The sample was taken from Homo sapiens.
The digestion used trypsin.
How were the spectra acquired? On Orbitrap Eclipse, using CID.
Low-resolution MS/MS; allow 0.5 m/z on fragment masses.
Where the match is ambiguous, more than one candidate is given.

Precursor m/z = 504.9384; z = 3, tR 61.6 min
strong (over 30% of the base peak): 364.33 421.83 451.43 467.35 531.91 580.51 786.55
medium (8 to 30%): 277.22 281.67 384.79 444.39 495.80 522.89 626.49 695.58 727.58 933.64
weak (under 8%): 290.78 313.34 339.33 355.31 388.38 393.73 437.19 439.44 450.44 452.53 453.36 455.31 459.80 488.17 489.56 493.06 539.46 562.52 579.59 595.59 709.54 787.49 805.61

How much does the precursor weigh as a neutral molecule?
Applying (m/z − 1.00728) × 3 yields 1511.793 Da.

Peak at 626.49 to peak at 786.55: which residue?
The peaks are 160.06 apart, matching cysteine (C) with carbamidomethylation with residue mass 160.03.

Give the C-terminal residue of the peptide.
Lysine [K].

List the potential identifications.
(+304.21)-SFSC(+57.02)FEK(+304.21) 0.99

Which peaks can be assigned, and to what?
y1	451.43
y2	580.51
b4	786.55
b6 2+	531.91
b5 2+	467.35
a1 or y3 2+	364.33
b4-H2O 2+	384.79
y3	727.58
y4 2+	444.39
b6-H2O 2+	522.89
b3	626.49
b5	933.64
y2 2+	290.78
b4 2+	393.73
b2	539.46
y2-H2O	562.52
y1 13C	452.53
b4 13C	787.49
y3-H2O	709.54

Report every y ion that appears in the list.
y1, y2, y3 and y4.

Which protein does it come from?
Erythroid differentiation-related factor 1 (EDRF1, Q3B7T1), residues 879 to 885.

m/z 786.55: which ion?
m/z 786.55 is due to b4, that is, the first 4 residues (SFSC), charge 1+.